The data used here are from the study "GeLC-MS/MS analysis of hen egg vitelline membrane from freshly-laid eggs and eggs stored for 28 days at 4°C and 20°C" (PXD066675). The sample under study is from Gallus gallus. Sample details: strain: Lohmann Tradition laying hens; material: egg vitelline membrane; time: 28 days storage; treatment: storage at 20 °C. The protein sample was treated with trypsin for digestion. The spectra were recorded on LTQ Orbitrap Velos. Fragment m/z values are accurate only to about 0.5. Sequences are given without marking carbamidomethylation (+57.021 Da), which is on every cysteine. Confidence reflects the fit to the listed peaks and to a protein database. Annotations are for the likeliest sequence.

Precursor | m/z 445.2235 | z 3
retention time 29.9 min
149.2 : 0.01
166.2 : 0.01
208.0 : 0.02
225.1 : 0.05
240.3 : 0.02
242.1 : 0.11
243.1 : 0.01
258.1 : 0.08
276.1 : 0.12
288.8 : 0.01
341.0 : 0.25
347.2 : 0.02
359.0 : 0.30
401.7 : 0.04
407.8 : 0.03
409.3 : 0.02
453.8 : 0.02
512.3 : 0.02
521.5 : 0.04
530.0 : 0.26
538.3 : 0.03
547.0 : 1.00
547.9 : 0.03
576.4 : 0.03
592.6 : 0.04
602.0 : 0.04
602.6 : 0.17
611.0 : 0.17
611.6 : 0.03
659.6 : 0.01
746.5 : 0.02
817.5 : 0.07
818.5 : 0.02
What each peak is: y_2 +EK at 276.1, y_5 +GKD at 576.4, y_7 +AV at 746.5, y_9(2+) +WC at 547.0, y_10(2+) +Q at 611.0, y_10(3+) at 407.8, b_2 +IQ at 242.1, b_9(2+) at 530.0, y_2-H2O at 258.1, y_9-H2O(3+) at 359.0, y_10-H2O(2+) at 602.0, y_10-NH3(2+) at 602.6, b_2-NH3 at 225.1
Interpretation: IQWCAVGKDEK [99%]
Modifications: only the fixed ones | Elemental formula: C58H92N16O18S | Calculated monoisotopic mass: 1332.6496 Da | Mass error: -0.7 ppm | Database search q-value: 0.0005 | Neutral mass: 1332.649 Da